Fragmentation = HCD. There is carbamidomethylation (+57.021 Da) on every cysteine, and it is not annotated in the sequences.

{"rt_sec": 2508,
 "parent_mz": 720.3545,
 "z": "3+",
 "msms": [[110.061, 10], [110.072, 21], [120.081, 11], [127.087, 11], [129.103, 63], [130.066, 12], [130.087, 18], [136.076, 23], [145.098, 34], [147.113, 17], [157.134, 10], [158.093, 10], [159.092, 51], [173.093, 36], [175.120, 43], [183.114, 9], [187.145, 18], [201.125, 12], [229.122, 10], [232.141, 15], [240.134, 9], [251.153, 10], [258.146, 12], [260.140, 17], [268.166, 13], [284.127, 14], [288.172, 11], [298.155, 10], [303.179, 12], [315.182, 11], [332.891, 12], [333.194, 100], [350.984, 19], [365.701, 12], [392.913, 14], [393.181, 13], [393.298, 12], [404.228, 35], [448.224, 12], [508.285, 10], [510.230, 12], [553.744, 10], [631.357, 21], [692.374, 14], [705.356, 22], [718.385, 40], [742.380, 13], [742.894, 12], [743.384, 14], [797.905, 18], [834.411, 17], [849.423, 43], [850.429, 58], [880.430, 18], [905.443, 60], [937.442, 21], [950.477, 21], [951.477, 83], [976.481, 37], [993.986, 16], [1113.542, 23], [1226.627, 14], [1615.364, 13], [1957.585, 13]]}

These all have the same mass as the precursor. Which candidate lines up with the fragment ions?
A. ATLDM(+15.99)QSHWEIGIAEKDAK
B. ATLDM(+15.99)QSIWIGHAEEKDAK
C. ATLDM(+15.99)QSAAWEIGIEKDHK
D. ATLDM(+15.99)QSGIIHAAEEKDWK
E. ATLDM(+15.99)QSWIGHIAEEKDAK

Final answer: D, ATLDM(+15.99)QSGIIHAAEEKDWK. b and y ion matches: 5 for A, 5 for B, 5 for C, 13 for D and 5 for E.

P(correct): 0.99
Annotation:
110.072	imm H
129.103	y1-H2O
130.087	y1-NH3
145.098	a2
147.113	y1
159.092	imm W
173.093	b2
240.134	internal SGI-H2O
258.146	internal SGI
268.166	b3-H2O
315.182	y2-H2O
333.194	y2
448.224	y3
705.356	y5
742.380	y13(2+)
797.905	y14-NH3(2+)
834.411	y6
905.443	y7
937.442	y16(2+)
976.481	y8
993.986	y17(2+)
1113.542	y9
1226.627	y10